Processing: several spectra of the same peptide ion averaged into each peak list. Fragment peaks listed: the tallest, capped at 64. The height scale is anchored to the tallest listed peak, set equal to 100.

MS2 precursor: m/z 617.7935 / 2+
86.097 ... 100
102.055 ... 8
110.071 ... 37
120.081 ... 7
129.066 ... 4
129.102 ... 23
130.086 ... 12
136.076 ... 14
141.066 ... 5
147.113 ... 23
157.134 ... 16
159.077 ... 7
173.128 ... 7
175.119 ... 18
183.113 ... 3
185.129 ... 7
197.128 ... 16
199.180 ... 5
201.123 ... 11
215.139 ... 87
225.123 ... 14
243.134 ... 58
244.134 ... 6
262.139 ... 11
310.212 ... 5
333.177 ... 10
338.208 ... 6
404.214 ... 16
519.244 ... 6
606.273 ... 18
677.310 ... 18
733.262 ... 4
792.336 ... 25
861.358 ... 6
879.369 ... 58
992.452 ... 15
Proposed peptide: ELISN(deam)ASDAADK [very high, 99%]
Modified residues: deamidation on N5
Share of listed intensity explained: 81%
Backbone bonds with an ion: 10 of 11
Protein match: Chaperone protein HtpG (htpG, P0A6Z3)
Location: 34-45
Organism: Escherichia coli
Residues the ladder does not order: E1-L2
Marked peaks:
86.097 ... 100 [immonium L/I]
102.055 ... 8 [a1]
110.071 ... 37 [?]
120.081 ... 7 [?]
129.066 ... 4 [?]
129.102 ... 23 [y1-H2O]
130.086 ... 12 [y1-NH3]
136.076 ... 14 [?]
141.066 ... 5 [internal AS-H2O]
147.113 ... 23 [y1]
157.134 ... 16 [?]
159.077 ... 7 [internal AS]
173.128 ... 7 [internal IS-CO]
175.119 ... 18 [?]
183.113 ... 3 [internal IS-H2O]
185.129 ... 7 [?]
197.128 ... 16 [?]
199.180 ... 5 [?]
201.123 ... 11 [internal IS]
215.139 ... 87 [a2]
225.123 ... 14 [b2-H2O]
243.134 ... 58 [b2]
244.134 ... 6 [y2-H2O]
262.139 ... 11 [y2]
310.212 ... 5 [?]
333.177 ... 10 [y3]
338.208 ... 6 [b3-H2O]
404.214 ... 16 [y4]
519.244 ... 6 [y5]
606.273 ... 18 [y6]
677.310 ... 18 [y7]
733.262 ... 4 [?]
792.336 ... 25 [y8]
861.358 ... 6 [y9-H2O]
879.369 ... 58 [y9]
992.452 ... 15 [y10]

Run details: The sample derives from Escherichia coli. Which fragmentation method? HCD.